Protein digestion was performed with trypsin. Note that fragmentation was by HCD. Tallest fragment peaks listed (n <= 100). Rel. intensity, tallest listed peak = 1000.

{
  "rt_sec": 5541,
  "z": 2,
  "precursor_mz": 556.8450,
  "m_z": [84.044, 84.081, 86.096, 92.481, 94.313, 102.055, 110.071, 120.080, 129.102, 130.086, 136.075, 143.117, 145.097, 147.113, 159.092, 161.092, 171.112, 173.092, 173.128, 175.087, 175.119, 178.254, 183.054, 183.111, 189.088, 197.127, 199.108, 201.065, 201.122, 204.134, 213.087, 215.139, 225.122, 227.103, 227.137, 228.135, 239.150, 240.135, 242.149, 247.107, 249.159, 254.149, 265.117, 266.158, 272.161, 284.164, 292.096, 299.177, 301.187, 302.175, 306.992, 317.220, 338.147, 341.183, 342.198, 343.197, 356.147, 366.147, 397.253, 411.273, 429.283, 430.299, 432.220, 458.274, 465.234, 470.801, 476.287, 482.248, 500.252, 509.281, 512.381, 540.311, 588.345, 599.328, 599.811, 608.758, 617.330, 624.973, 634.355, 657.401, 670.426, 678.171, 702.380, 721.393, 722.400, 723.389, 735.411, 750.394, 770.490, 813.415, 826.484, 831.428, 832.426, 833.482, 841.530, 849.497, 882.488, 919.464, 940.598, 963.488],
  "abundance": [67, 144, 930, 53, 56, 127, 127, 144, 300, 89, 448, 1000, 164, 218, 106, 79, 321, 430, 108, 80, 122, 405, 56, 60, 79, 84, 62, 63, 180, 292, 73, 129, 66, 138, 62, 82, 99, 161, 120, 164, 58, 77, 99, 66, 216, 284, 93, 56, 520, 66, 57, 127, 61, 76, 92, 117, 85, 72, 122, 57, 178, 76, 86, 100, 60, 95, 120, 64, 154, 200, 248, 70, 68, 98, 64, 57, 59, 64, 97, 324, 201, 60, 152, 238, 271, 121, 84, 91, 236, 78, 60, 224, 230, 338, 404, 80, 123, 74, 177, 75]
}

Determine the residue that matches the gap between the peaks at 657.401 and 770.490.
The match is leucine or isoleucine (L/I): gap 113.089, residue mass 113.084.

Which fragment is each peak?
147.113 y1 +K; 397.253 y3 +LH; 657.401 y5 +FL; 770.490 y6 +L; 841.530 y7 +A; 940.598 y8 +V; 470.801 y8++; 173.092 b2 +TA; 272.161 b3 +V; 343.197 b4 +A; 129.102 y1-H2O; 130.086 y1-NH3; 254.149 b3-H2O; 145.097 a2; 242.149 internal AVA; 84.081 immonium K-NH3; 86.096 immonium L/I; 110.071 immonium H; 120.080 immonium F

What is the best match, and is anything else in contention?
* TAVALFLLHK (0.99)